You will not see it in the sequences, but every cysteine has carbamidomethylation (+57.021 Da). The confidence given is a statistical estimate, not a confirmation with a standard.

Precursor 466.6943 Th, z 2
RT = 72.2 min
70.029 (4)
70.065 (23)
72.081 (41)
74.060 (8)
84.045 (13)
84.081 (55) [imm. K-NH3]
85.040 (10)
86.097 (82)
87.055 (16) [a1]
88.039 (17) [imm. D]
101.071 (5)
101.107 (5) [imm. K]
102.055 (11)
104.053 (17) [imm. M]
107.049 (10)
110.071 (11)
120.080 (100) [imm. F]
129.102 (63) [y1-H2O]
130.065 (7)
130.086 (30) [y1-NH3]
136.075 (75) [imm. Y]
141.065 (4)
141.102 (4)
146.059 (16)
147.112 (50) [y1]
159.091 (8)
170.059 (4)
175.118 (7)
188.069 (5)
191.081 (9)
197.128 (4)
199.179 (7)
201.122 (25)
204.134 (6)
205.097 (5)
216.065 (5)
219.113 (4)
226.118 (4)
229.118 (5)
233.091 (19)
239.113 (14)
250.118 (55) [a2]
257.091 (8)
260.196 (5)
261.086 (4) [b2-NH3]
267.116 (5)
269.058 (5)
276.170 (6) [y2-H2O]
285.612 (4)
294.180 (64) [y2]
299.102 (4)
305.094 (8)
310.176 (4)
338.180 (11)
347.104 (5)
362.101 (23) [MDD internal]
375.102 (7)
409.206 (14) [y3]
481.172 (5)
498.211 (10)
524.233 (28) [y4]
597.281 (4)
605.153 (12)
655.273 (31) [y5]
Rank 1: NYMDDFK (very strong)
Formula: C41H57N9O14S
Explained intensity: 58%
Bond coverage: 5 of 6

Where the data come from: The sample material stems from Mytilus edulis. The sample: material: digestive gland mitochondria; extract: phosphoprotein enrichment; treatment: hypoxia-reoxygenation (10 min anoxia, 15 min reoxygenation). The digest was prepared with trypsin. Acquisition instrument: Q Exactive.